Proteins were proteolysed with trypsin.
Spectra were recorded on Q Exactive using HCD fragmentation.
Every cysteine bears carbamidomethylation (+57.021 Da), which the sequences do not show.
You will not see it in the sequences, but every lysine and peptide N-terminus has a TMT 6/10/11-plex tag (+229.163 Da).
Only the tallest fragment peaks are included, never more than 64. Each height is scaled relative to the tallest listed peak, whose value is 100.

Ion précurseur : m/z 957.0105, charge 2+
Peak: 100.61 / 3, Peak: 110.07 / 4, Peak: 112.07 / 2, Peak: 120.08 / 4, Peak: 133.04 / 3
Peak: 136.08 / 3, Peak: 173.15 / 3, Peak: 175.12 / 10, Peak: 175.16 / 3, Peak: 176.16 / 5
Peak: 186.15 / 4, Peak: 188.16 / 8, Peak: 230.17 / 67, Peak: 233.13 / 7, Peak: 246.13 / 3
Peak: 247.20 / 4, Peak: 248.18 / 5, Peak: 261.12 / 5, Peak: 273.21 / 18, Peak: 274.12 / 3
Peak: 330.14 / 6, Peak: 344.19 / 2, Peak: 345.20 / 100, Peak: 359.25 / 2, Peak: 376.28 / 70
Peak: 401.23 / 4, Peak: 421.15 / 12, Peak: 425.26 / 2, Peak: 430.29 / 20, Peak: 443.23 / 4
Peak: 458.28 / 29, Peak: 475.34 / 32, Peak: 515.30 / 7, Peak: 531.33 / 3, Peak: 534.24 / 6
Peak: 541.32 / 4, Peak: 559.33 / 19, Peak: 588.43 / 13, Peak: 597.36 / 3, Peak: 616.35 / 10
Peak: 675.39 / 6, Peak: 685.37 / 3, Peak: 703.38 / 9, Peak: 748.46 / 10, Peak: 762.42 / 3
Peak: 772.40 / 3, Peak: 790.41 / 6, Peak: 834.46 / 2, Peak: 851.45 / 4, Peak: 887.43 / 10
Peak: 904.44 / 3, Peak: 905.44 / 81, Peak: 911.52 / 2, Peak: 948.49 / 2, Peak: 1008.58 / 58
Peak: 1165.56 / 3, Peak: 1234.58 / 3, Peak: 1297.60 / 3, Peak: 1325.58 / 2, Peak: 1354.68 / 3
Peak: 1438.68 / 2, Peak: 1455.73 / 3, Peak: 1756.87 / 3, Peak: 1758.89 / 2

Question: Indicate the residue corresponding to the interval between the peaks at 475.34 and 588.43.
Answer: Between the peaks lies a gap of 113.09, matching leucine or isoleucine (L/I), for which the residue mass is 113.08.

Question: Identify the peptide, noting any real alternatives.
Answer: DITGSSDPYCIVK
Certainty: 0.99

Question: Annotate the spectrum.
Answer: y1 (376.28); y2 (475.34); y3 (588.43); y4 (748.46); y5 (911.52); y6 (1008.58); y10 (1354.68); y11 (1455.73); b1 (345.20); b2 (458.28); b3 (559.33); b4 (616.35); b5 (703.38); b6 (790.41); b7 (905.44); b9 (1165.56); b10 (1325.58); b11 (1438.68); y1-NH3 (359.25); b3-H2O (541.32); b5-H2O (685.37); b6-H2O (772.40); b7-H2O (887.43); a2 (430.29); a3 (531.33); a5 (675.39); a6 (762.42); a10 (1297.60); parent-NH3++ (948.49); int(PY-CO) (233.13); int(CI-CO) (246.13); int(PY) (261.12); int(CI) (274.12); int(PYC) (421.15); int(PYCI) (534.24); imm C(cam) (133.04); imm Y (136.08); cleaved tag (230.17)